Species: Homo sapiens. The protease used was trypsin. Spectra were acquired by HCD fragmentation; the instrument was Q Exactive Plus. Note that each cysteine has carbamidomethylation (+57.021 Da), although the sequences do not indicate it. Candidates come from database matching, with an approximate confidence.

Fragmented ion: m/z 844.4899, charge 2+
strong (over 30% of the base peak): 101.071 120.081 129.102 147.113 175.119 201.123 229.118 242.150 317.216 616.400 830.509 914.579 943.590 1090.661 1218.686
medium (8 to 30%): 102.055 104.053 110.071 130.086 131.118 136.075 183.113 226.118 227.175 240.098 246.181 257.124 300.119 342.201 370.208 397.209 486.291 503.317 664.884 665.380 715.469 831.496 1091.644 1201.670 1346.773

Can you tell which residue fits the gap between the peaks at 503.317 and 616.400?
The step is 113.083; leucine or isoleucine (L/I) has residue mass 113.084 and matches it.

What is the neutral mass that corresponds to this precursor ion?
The neutral mass is 1686.965 Da, from (m/z − 1.00728) × 2.

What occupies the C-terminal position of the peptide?
Lysine, K.

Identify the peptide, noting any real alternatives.
  EVIQQFIDVLSVAVK (confidence 99%)

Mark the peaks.
101.071,immonium Q
102.055,a(1)
120.081,immonium F
129.102,y(1)-H2O
130.086,y(1)-NH3
147.113,y(1)
201.123,a(2)
229.118,b(2)
242.150,int. IQ
246.181,y(2)
257.124,int. QQ
317.216,y(3)
342.201,b(3)
370.208,int. IQQ
486.291,y(5)-NH3
503.317,y(5)
616.400,y(6)
664.884,y(12)-H2O^2+
665.380,y(12)-NH3^2+
715.469,y(7)
830.509,y(8)
943.590,y(9)
1090.661,y(10)
1201.670,y(11)-NH3
1218.686,y(11)
1346.773,y(12)